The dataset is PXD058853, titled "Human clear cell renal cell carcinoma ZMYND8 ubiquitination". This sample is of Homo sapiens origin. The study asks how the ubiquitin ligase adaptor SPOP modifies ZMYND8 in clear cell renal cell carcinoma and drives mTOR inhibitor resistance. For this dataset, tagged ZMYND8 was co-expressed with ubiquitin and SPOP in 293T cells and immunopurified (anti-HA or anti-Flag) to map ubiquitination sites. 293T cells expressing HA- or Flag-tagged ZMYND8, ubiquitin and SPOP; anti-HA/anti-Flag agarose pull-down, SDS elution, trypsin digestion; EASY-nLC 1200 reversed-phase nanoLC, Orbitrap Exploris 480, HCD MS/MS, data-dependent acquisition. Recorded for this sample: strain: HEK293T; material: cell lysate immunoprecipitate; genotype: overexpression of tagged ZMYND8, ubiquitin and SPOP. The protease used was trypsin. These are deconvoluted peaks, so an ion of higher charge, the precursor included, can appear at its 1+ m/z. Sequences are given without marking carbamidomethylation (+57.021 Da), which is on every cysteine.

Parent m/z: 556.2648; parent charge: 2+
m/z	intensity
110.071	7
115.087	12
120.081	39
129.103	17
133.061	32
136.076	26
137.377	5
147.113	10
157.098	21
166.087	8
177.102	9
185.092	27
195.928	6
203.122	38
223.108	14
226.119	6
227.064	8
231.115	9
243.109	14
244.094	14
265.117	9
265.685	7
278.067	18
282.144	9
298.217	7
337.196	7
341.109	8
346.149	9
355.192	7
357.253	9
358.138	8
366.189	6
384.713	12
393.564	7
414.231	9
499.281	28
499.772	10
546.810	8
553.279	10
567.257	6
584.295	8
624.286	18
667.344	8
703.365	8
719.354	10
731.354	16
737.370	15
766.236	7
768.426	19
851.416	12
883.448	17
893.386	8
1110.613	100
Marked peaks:
133.061: y1
185.092: b2
157.098: a2
624.286: b7
737.370: b8
244.094: y2-NH3
243.109: y2-H2O
851.416: b9
719.354: b8-H2O
553.279: int(PPGMGL)
282.144: b3
358.138: y3-NH3
567.257: b6
Likeliest peptide: SPPPGMGLNQN
Posterior probability: 99%
Also possible: none in contention
Modified residues: none; Chemical formula: C46H74N14O16S; Monoisotopic mass: 1110.5128 Da; Mass error: +2.0 ppm; Matched intensity: 26%; Backbone bonds with an ion: 7 of 10; Source protein: Splicing factor, proline- and glutamine-rich (SFPQ, P23246); Protein positions: 33-43; Protein's organism: Homo sapiens; Precursor neutral mass: 1110.515 Da; Cleavage: one end was not made by the enzyme; Stretches of unproven order: S1-P2, P4-M6